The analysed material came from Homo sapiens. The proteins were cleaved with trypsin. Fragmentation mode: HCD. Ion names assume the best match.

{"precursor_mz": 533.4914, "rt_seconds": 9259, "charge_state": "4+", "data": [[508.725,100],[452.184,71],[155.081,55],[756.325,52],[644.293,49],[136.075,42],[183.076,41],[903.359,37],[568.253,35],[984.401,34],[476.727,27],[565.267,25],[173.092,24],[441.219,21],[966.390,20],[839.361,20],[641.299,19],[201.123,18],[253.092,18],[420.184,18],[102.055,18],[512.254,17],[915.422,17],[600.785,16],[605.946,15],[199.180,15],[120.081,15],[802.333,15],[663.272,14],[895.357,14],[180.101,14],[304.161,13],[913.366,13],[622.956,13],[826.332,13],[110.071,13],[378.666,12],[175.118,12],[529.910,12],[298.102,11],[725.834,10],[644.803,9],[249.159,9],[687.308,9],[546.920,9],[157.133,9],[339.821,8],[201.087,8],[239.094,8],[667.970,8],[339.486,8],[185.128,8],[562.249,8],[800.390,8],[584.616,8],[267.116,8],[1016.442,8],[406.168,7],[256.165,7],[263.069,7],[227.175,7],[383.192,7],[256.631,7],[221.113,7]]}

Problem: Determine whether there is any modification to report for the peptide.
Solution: Yes, it has oxidation on M12.

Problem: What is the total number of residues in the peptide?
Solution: Its length is 18 residues.

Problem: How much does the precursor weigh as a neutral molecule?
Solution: 2129.936 Da; that is (m/z − 1.00728) times 4.

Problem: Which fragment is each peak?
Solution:
- y1 +R, 175.118
- y2 +E, 304.161
- y3 +H, 441.219
- y3++, 221.113
- y4 +A, 512.254
- y4++, 256.631
- y5 +E, 641.299
- y6 +D, 756.325
- y6++, 378.666
- y7 +M[Oxidation], 903.359
- y7++, 452.184
- y8 +I, 1016.442
- y8++, 508.725
- y8+++, 339.486
- y9++ +I, 565.267
- y10++ +A, 600.785
- y12++ +YS, 725.834
- y13+++ +H, 529.910
- y14+++ +D, 568.253
- y15+++ +L, 605.946
- y17+++ +AD, 667.970
- b2 +EA, 201.087
- y7-CH4SO, 839.361
- y7-CH4SO++, 420.184
- y8-CH4SO++, 476.727
- b2-H2O, 183.076
- b3-H2O, 298.102
- b6-H2O, 663.272
- b7-H2O, 826.332
- b8-H2O, 913.366
- b9-H2O, 984.401
- a1, 102.055
- a2, 173.092
- int AI-CO, 157.133
- int AI, 185.128
- int II-CO, 199.180
- int II, 227.175
- int DH, 253.092
- int M[Oxidation]D, 263.069
- immonium H, 110.071
- immonium Y, 136.075
- y8+++ iso1, 339.821

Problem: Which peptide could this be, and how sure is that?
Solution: EADLDHYSAIIM[Oxidation]DEAHER
Confidence: confident